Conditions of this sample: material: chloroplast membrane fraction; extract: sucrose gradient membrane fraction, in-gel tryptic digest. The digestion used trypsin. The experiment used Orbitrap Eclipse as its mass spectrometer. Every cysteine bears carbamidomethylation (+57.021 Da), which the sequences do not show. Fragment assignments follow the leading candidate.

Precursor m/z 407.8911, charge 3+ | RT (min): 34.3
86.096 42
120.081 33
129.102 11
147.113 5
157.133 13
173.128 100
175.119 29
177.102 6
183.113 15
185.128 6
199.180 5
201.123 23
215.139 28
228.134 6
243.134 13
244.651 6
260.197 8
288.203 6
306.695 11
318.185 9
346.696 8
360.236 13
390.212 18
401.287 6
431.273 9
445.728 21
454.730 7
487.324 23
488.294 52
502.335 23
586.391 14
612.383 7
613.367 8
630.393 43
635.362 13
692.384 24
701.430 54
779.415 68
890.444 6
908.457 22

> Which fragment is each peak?
86.10 is immonium L/I | 120.08 is immonium F | 173.13 is a2 | 175.12 is y1 | 183.11 is b2-H2O | 201.12 is b2 | 215.14 is int. IE-CO | 243.13 is int. IE | 244.65 is y5²⁺ | 318.19 is y6²⁺ | 346.70 is y7²⁺ | 360.24 is y3 | 390.21 is y8²⁺ | 431.27 is y4 | 445.73 is y9-H2O²⁺ | 454.73 is y9²⁺ | 488.29 is y5 | 635.36 is y6 | 692.38 is y7 | 779.42 is y8 | 890.44 is y9-H2O | 908.46 is y9

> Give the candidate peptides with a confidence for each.
SLIESGFGAGKR, high
Probable co-eluting peptide: IAQTLLR (2+, m/z 407.76): 185.13 is b2 | 288.20 is y2 | 401.29 is y3 | 502.34 is y4 | 630.39 is y5 | 701.43 is y6